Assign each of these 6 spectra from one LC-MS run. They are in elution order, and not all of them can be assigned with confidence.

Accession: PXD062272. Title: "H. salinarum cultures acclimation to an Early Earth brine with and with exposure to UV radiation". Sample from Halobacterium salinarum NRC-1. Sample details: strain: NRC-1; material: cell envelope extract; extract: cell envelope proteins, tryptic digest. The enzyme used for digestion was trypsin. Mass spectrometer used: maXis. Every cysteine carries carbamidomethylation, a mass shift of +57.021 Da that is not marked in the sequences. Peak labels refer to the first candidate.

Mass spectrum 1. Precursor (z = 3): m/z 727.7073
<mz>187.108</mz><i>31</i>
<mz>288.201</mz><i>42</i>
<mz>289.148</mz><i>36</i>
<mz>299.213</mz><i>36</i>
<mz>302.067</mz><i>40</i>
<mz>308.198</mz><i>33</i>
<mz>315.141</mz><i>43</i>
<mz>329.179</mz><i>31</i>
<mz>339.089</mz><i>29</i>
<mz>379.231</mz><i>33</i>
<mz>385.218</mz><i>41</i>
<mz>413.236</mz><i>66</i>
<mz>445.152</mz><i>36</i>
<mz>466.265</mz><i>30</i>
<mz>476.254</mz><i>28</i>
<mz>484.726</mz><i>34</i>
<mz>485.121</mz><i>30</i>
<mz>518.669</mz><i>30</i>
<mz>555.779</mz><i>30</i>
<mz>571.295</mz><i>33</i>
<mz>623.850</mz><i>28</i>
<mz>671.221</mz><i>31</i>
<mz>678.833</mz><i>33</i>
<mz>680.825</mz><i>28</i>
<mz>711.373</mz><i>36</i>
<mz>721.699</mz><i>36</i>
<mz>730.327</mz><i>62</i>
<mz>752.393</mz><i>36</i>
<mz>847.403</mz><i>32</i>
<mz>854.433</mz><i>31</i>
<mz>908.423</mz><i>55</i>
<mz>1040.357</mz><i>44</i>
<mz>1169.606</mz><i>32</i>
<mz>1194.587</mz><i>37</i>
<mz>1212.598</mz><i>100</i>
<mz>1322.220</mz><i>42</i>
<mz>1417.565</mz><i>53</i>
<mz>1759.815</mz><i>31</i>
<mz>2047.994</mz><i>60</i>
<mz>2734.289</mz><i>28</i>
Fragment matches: 289.15 [y4], 1212.60 [y13], 413.24 [b4], 1194.59 [y13-18], 466.27 [b5-18], 721.70 [p-18^3]
Proposed sequence: EALVAGDITVPTERPQSAGGGGV (0.60)
Precursor neutral mass: 2180.100 Da

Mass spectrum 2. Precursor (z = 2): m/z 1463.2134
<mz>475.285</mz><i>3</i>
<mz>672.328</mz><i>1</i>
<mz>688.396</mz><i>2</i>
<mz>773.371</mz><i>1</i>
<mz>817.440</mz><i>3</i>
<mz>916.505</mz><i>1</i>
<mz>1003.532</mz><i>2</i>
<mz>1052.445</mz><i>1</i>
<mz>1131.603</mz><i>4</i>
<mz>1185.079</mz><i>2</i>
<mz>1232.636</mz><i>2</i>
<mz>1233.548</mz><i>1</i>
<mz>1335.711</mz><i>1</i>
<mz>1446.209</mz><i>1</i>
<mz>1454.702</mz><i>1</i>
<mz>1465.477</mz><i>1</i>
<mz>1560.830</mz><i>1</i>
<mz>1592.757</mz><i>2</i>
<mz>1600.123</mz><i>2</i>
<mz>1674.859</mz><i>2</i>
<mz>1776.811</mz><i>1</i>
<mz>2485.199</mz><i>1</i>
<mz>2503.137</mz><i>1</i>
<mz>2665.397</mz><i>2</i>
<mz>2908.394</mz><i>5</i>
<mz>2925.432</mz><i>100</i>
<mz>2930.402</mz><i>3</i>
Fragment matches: 475.29 [y5], 688.40 [y7 +NV], 817.44 [y8 +E], 916.51 [y9 +V], 1003.53 [y10 +S], 1131.60 [y12 +GA], 1232.64 [y13 +T], 1560.83 [y16 +VQT], 1674.86 [y17 +N], 672.33 [b6], 773.37 [b7 +T], 1592.76 [b14], 1233.55 [b11-18], 1776.81 [b16-18], 1454.70 [p-17^2], 2925.43 [p]
Proposed sequence: TIVEDNTDYSLNVQTTGASVENVGSLAK (0.90)
Modified residues: none; Cleavages seen: 12 of 27; Taxon: Halobacterium salinarum; Precursor neutral mass: 2924.412 Da

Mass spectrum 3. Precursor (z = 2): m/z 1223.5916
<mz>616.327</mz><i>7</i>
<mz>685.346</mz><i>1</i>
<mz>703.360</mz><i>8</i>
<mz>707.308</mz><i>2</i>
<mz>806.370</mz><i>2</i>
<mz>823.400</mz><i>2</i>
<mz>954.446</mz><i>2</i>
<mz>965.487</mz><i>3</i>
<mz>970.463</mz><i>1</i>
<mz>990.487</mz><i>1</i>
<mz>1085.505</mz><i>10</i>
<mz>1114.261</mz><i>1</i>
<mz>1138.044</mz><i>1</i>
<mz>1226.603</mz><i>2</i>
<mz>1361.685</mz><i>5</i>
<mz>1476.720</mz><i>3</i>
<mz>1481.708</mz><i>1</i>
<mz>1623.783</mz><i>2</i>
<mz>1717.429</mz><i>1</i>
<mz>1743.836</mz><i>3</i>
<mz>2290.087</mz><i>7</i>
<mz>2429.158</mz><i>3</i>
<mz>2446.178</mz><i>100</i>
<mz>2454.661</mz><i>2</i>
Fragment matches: 616.33 [y6], 703.36 [y7 +S], 965.49 [y9 +YV], 1361.69 [y13], 1476.72 [y14 +D], 1623.78 [y15 +F], 2290.09 [y21], 823.40 [b8], 970.46 [b9 +F], 1085.51 [b10 +D], 1481.71 [b14], 1743.84 [b16 +YV], 685.35 [y7-18], 707.31 [b7-17], 806.37 [b8-17], 2446.18 [p]
Proposed sequence: VGPNNQNVFDPAEVYVSPGDTVK (0.90)
Modified residues: none; Cleavages seen: 7 of 22; Taxon: Halobacterium salinarum; Precursor neutral mass: 2445.169 Da

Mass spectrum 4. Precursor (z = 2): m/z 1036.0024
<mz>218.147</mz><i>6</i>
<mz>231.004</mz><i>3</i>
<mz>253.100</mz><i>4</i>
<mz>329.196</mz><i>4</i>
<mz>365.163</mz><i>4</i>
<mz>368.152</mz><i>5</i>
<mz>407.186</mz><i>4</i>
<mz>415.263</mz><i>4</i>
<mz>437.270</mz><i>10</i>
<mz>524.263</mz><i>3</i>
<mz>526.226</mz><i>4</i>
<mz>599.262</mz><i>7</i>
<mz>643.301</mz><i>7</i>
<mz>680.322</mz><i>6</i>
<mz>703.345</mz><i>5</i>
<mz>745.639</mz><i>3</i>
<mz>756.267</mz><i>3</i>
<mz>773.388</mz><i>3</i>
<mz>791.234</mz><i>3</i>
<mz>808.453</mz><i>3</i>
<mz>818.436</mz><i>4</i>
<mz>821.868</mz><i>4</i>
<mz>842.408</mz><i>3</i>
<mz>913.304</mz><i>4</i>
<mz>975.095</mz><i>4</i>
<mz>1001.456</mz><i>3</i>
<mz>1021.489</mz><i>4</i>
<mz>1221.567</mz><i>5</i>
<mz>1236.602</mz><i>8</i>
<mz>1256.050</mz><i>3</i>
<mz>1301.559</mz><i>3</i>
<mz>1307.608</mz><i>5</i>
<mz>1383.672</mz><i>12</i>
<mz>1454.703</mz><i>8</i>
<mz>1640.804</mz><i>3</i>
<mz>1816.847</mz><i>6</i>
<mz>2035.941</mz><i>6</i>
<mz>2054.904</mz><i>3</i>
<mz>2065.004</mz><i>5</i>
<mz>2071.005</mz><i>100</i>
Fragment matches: 218.15 [y2 +AK], 680.32 [y6], 1236.60 [y11], 1383.67 [y12 +F], 1454.70 [y13 +A], 2071.01 [p]
Proposed sequence: FVGQGQAFSLENLADEFAK (0.90)
Modified residues: none; Cleavages seen: 5 of 18; Taxon: Halobacterium salinarum; Precursor neutral mass: 2069.990 Da

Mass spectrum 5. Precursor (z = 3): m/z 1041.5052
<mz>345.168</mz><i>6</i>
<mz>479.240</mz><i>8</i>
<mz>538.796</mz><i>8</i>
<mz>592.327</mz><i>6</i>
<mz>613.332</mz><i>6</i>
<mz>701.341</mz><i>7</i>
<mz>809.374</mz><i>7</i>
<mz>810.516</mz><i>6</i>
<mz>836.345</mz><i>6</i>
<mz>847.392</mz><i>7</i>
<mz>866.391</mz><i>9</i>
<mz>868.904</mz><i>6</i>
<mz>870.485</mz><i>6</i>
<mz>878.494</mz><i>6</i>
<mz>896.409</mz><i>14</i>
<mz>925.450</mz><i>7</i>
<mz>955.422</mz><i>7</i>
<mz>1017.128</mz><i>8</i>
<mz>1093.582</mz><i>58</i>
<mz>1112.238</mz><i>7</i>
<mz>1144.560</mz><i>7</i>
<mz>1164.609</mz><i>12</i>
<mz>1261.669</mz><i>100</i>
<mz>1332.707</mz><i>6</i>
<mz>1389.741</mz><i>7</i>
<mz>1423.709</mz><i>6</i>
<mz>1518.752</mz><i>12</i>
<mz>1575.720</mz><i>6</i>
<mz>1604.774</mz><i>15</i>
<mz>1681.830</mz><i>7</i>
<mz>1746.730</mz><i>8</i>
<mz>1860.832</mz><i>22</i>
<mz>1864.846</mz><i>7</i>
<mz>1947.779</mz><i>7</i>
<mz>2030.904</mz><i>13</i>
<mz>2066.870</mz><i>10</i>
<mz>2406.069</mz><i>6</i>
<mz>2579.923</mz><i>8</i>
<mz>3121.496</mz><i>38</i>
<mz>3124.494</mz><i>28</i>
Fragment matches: 479.24 [y5], 592.33 [y6 +I], 1093.58 [y11], 1164.61 [y12 +A], 1261.67 [y13 +P], 1332.71 [y14 +A], 1389.74 [y15 +G], 1518.75 [y16 +E], 1681.83 [y17 +Y], 1144.56 [b10], 1604.77 [b14], 1423.71 [y27-17^2]
Proposed sequence: TASVPFHFWAPEAYEGAPAPVSAFISSASK (0.90)
Modified residues: none; Cleavages seen: 10 of 29; Precursor neutral mass: 3121.494 Da

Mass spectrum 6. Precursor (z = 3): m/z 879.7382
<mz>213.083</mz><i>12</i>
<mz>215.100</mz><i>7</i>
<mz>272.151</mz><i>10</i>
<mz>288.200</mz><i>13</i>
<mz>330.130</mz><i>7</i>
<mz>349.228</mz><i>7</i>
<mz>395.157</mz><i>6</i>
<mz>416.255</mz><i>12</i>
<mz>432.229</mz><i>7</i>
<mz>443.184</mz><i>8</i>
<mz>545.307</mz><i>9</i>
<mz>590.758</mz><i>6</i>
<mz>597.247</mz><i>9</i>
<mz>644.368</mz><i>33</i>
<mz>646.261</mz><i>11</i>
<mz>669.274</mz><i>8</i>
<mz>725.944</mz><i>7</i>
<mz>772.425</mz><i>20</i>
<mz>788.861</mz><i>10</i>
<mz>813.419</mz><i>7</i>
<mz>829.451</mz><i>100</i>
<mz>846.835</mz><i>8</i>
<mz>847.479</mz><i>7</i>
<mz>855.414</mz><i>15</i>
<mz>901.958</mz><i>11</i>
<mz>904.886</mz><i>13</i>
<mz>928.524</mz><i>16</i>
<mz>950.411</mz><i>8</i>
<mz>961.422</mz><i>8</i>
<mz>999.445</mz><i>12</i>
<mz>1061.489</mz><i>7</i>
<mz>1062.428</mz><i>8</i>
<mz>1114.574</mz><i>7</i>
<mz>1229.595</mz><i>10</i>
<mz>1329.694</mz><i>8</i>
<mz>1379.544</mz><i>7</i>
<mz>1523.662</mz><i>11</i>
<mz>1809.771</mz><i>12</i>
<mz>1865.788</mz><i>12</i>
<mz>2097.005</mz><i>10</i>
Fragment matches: 288.20 [y2 +LR], 416.26 [y3 +Q], 545.31 [y4 +E], 644.37 [y5 +V], 772.43 [y6 +Q], 829.45 [y7 +G], 928.52 [y8 +V], 1114.57 [y10 +DA], 1229.60 [y11 +D], 1061.49 [y19^2], 950.41 [b9], 1523.66 [b14], 1865.79 [b18], 215.10 [int VD], 330.13 [int VDD]
Proposed sequence: SALDEM(ox)SSIETEVDDAVGQVEQLR (0.90)
Modified residues: oxidation on M6; Cleavages seen: 11 of 23; Taxon: Halobacterium salinarum; Precursor neutral mass: 2636.193 Da